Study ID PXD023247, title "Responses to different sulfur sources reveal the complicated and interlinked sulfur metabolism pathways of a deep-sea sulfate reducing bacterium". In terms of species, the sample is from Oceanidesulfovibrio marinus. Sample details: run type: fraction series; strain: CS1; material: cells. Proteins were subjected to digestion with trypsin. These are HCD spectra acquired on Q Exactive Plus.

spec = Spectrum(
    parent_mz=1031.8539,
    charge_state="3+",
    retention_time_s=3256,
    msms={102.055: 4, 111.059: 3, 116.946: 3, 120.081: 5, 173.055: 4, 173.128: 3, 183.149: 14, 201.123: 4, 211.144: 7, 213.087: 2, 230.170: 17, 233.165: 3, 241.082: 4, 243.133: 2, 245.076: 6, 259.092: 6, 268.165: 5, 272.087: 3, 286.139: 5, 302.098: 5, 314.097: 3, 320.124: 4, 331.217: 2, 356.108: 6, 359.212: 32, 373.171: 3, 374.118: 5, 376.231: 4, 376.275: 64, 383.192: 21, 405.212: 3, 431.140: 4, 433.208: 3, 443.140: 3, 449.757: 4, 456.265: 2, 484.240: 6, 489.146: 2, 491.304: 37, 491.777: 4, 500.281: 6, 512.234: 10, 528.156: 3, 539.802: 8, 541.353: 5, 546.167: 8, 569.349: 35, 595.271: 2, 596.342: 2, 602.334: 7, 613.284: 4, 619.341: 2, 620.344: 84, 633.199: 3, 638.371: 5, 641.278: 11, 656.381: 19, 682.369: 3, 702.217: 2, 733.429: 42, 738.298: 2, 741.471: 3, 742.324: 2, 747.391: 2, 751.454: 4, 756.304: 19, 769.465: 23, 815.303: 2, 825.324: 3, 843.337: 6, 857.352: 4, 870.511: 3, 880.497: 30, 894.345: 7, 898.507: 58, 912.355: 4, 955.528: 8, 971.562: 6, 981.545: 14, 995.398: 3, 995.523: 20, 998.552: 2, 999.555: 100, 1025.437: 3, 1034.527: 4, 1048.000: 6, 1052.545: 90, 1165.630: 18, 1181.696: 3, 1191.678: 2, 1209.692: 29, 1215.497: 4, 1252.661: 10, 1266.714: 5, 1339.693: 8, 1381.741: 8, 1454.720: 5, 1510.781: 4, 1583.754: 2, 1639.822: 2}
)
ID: (tmt)-EPISLETPIGDEEDSSLGDFIEDK(tmt) (prob. 99%)
Formula: C129[13C]8H215N27[15N]2O51
Calculated monoisotopic mass: 3092.5331 Da
Precursor mass error: +2.2 ppm
Matched intensity: 86%
Bonds covered: 22 of 23
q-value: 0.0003
Measured neutral mass: 3092.540 Da
Order taken from the database: P8-I9
Peaks accounted for: 102.055 is imm E; 120.081 is imm F; 173.055 is int GD; 173.128 is int IS-CO; 183.149 is int PI-CO; 201.123 is int IS; 211.144 is int PI; 230.170 is whole tag; 241.082 is int EE-H2O; 243.133 is int LE; 245.076 is int DE; 259.092 is int EE; 268.165 is int PIG; 286.139 is int IGD; 302.098 is int GDE; 320.124 is int GDF; 331.217 is a1; 356.108 is int DEE-H2O; 359.212 is b1; 373.171 is int SLGD; 374.118 is int DEE; 376.275 is y1; 383.192 is int PIGD; 431.140 is int GDEE; 433.208 is int LGDF; 456.265 is b2; 489.146 is int DEED; 491.304 is y2; 512.234 is int PIGDE; 541.353 is a3; 569.349 is b3; 602.334 is y3-H2O; 620.344 is y3; 638.371 is b4-H2O; 641.278 is int PIGDEE; 656.381 is b4; 733.429 is y4; 741.471 is a5; 751.454 is b5-H2O; 769.465 is b5; 870.511 is a6; 880.497 is y5; 898.507 is b6; 971.562 is a7; 981.545 is b7-H2O; 995.523 is y6; 999.555 is b7; 1034.527 is y7-H2O; 1048.000 is y17++; 1052.545 is y7; 1165.630 is y8; 1181.696 is a9; 1191.678 is b9-H2O; 1209.692 is b9; 1252.661 is y9; 1266.714 is b10; 1339.693 is y10; 1381.741 is b11; 1454.720 is y11; 1510.781 is b12; 1583.754 is y12; 1639.822 is b13